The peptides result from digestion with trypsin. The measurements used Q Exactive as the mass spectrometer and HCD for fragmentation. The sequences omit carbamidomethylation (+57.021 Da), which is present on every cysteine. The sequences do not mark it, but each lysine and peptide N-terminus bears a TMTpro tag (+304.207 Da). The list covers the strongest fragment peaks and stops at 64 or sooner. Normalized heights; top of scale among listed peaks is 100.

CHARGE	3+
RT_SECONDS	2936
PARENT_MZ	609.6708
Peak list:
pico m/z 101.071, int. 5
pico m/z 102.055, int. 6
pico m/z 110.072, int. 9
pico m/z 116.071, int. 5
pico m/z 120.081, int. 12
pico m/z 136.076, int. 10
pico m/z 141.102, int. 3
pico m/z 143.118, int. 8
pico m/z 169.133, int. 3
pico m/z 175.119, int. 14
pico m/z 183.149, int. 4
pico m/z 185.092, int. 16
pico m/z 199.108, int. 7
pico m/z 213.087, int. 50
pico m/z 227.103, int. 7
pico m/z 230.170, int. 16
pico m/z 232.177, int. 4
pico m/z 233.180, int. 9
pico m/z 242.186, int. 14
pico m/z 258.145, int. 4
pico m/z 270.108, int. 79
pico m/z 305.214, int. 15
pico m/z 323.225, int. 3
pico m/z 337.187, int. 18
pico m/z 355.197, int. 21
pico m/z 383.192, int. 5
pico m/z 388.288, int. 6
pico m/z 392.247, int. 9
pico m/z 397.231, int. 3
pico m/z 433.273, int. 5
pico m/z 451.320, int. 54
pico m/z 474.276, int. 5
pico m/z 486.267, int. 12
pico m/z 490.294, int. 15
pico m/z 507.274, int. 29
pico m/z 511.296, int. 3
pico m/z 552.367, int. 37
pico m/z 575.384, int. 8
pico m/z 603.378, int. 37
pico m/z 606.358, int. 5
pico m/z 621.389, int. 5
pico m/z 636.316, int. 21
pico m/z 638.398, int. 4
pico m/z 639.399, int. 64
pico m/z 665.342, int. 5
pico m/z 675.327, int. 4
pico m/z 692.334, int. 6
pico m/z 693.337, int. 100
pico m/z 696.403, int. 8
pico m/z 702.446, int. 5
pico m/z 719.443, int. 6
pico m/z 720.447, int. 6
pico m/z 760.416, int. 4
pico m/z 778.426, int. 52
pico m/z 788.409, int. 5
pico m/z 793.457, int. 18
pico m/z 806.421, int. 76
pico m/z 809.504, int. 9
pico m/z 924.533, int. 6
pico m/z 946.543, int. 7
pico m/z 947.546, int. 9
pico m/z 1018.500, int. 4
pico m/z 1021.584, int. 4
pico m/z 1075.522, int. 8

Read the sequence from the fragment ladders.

The 3+ precursor ion, m/z 609.6708, has neutral mass 1825.991 Da.

y-ion series, C-terminus onward, starting at 19.018 (water plus a proton):
y1 451.320: +432.302 = K(+304.21)
y2 552.367: +101.047 = T
y3 639.399: +87.032 = S
y5 809.504: +170.105 = a mass that would fit A + V, or G + L/I
y6 924.533: +115.029 = D
y7 1021.584: +97.051 = P
Last y ion to whole peptide (MH+): 805.41 = an unread stretch

b ladder (N-terminus first), start = proton (1.007):
b1 392.247: +391.240 = S with the terminal +304.21
b2 507.274: +115.027 = D
b3 636.316: +129.042 = E
b4 693.337: +57.021 = G
b5 806.421: +113.084 = L/I
b7 1018.500: +212.079 = a mass that would fit D + P
b8 1075.522: +57.022 = G

The complement of y 639.399 lies 113.08 from b 1075.522: L/I

Matched peptide: SDEGLPDGLSTK. Calculated mass: 1825.992 Da. These steps cannot tell L from I.

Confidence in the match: 0.99
Ions assigned:
- 693.337: b(4)
- 270.108: internal PDG
- 806.421: b(5)
- 639.399: y(3)
- 451.320: y(1)
- 778.426: a(5)
- 213.087: internal PD
- 552.367: y(2)
- 507.274: b(2)
- 636.316: b(3)
- 185.092: internal PD-CO
- 305.214: tag ion
- 809.504: y(5)
- 392.247: b(1)
- 1075.522: b(8)
- 924.533: y(6)
- 102.055: imm. E
- 383.192: internal GLPD
- 621.389: y(3)-H2O
- 788.409: b(5)-H2O
- 665.342: a(4)
- 258.145: internal GLS
- 1021.584: y(7)
- 1018.500: b(7)
- 675.327: b(4)-H2O
- 511.296: y(7)^2+